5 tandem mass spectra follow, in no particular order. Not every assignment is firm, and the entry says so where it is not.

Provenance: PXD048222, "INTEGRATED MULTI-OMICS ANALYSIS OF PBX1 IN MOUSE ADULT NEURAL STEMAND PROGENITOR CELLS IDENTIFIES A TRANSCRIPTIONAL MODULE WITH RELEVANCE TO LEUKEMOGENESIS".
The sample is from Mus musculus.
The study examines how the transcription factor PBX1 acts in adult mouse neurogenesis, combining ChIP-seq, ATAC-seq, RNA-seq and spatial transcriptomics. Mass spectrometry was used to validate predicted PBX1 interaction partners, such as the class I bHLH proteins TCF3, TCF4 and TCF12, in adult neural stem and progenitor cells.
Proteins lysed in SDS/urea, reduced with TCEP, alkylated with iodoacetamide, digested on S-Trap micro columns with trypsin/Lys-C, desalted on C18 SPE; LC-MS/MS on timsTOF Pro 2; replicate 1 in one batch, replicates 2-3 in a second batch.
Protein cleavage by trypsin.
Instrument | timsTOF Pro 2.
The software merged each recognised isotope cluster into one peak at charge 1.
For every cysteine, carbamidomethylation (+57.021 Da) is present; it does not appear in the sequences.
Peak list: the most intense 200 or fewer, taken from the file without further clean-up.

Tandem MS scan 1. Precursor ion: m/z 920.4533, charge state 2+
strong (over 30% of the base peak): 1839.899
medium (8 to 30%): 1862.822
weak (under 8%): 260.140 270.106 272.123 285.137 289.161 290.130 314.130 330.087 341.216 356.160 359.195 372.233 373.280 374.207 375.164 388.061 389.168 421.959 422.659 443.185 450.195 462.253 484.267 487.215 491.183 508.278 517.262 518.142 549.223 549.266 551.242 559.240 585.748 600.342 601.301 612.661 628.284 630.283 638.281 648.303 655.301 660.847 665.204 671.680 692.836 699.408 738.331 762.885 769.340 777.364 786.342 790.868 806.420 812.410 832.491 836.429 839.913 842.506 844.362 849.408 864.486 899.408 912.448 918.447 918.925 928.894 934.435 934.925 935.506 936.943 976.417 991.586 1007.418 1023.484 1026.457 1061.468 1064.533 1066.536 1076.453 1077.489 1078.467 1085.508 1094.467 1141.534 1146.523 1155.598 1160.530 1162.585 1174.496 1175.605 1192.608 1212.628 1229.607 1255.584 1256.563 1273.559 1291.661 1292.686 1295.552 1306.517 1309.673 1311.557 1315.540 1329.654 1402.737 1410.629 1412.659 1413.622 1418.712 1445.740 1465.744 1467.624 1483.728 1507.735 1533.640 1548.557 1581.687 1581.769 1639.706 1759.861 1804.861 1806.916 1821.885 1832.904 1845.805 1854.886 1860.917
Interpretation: MKDSSVQEATSTSDILK, probability 60%
Annotation:
mz,ion
373.280,y3
935.506,y9
1064.533,y10
1192.608,y11
1291.661,y12
1465.744,y14
260.140,b2
375.164,b3
549.223,b5
648.303,b6
1077.489,b10
1467.624,b14
790.868,b15++
630.283,b6-H2O
1146.523,b11-H2O
1839.899,precursor

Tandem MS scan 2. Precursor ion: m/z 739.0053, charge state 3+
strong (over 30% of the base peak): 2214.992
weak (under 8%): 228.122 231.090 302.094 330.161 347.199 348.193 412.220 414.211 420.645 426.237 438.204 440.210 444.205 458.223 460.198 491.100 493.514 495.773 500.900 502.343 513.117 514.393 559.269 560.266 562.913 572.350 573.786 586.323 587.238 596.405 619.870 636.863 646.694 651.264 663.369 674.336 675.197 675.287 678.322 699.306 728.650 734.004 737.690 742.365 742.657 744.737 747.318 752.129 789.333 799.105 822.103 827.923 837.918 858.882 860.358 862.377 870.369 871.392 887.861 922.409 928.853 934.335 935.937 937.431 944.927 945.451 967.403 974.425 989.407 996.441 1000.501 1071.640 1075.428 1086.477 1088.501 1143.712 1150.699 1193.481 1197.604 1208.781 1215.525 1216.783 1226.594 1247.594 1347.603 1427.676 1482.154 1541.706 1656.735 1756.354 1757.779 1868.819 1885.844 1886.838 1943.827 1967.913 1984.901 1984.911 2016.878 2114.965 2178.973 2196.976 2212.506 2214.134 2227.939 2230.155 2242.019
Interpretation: TEVQTDDAEPEPTESKGEPR, probability 90%
Annotation:
mz,ion
586.323,y5
1000.501,y9
1226.594,y11
678.322,y12++
1541.706,y14
1656.735,y15
1885.844,y17
1984.911,y18
330.161,b3
458.223,b4
559.269,b5
789.333,b7
860.358,b8
989.407,b9
1086.477,b10
1757.779,b16
1943.827,b18
1868.819,y17-NH3
1967.913,y18-NH3
440.210,b4-H2O
870.369,b16-H2O++
2214.992,precursor
412.220,int KGEP
444.205,int VQTD
1886.838,y17 isotope

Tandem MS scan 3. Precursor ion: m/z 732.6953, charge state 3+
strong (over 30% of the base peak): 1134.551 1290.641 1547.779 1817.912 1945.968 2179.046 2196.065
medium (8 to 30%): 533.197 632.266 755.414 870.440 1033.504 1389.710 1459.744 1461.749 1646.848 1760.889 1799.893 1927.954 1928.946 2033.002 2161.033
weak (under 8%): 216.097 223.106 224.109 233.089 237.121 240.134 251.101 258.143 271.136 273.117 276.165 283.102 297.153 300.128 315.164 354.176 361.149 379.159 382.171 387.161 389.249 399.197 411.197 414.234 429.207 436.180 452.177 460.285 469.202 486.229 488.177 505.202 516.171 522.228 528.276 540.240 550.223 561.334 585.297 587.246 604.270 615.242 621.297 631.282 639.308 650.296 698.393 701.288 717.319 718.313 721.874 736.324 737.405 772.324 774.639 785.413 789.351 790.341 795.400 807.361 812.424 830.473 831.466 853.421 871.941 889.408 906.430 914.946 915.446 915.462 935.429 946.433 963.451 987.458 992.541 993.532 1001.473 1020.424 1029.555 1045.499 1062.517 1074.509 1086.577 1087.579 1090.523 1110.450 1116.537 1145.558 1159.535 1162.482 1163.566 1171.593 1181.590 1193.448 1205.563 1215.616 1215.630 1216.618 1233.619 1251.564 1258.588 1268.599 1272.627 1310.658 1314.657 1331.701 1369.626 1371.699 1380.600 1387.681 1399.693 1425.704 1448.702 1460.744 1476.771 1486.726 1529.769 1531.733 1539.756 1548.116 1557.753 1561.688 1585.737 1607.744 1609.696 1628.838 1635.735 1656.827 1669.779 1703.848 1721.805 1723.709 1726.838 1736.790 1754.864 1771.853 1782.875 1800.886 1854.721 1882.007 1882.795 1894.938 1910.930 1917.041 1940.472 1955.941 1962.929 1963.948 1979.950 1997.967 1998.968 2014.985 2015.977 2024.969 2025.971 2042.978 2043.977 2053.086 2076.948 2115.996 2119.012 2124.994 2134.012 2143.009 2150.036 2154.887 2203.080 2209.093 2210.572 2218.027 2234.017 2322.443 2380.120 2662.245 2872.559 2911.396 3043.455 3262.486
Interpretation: QAALRSTGHSHSRAWCSQR, probability 60%
Annotation:
mz,ion
736.324,y5
807.361,y6
1233.619,b12
1389.710,b13
1646.848,b15
718.313,y5-H2O
789.351,y6-H2O
790.341,y6-NH3
946.433,y7-NH3
1979.950,y17-NH3
1215.616,b12-H2O
1371.699,b13-H2O
721.874,b14-H2O++
1628.838,b15-H2O
2196.065,precursor
1216.618,b12-H2O isotope

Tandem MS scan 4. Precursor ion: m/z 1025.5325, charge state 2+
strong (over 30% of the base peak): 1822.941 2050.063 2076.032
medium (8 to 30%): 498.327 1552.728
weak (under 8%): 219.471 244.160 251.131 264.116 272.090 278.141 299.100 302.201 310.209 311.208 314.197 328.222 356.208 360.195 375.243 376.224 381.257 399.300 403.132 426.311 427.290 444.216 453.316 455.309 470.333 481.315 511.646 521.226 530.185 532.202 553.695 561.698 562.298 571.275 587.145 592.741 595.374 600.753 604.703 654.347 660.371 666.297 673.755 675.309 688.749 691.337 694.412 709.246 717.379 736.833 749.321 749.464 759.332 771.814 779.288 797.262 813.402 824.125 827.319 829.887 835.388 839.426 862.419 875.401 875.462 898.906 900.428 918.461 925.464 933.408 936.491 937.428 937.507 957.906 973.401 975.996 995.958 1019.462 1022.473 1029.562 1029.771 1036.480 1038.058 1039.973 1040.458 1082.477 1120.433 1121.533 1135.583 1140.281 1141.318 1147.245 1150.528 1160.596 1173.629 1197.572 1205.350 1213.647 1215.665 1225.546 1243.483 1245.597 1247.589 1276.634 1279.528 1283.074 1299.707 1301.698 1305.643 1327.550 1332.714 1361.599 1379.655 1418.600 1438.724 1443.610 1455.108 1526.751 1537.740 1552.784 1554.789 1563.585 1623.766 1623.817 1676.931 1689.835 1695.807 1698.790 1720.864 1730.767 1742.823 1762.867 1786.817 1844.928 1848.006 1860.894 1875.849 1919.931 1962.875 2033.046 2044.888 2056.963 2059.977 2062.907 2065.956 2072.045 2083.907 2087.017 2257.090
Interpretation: LTLVAPPGGPNGDSGGGTQGVAK, probability 60%
Annotation:
mz,ion
660.371,y7
717.379,y8
1552.728,y18
1623.766,y19
918.461,y21++
328.222,b3
427.290,b4
498.327,b5
595.374,b6
749.464,b8
1276.634,b14
1919.931,y22-NH3
310.209,b3-H2O
399.300,a4
470.333,a5
2050.063,precursor

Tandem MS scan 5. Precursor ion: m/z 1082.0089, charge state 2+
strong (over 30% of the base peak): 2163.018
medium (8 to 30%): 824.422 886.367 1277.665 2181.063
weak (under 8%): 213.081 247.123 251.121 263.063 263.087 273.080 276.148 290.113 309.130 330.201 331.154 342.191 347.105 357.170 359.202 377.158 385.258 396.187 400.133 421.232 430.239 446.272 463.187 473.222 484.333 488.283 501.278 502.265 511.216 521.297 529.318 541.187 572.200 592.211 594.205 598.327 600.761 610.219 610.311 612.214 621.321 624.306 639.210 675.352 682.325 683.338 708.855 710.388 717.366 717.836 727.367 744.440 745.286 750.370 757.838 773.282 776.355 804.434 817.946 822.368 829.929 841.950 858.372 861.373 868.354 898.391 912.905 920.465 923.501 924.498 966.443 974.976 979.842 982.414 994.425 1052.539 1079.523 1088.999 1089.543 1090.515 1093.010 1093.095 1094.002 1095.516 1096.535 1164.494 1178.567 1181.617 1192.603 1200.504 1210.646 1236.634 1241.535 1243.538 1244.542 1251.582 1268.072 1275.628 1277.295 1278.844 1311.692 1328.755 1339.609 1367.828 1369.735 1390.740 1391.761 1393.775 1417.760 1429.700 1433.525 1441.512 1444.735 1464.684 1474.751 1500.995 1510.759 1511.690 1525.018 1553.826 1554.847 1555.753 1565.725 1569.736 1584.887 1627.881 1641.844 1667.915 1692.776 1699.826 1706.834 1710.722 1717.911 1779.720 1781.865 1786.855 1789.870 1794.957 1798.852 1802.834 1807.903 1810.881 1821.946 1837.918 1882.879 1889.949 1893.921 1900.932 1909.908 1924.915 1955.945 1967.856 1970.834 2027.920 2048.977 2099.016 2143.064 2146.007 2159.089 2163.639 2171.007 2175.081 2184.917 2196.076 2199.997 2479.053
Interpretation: DM[Oxidation]ISM[Oxidation]YLPGAEVPEPAAPSR, probability 90%
Annotation:
mz,ion
359.202,y3
430.239,y4
501.278,y5
598.327,y6
727.367,y7
824.422,y8
923.501,y9
1052.539,y10
1390.740,y14
1900.932,y18
463.187,b4
610.219,b5
773.282,b6
886.367,b7
592.211,b5-H2O
822.368,b7-CH4SO
868.354,b7-H2O
745.286,a6
858.372,a7
511.216,int ISM[Oxidation]Y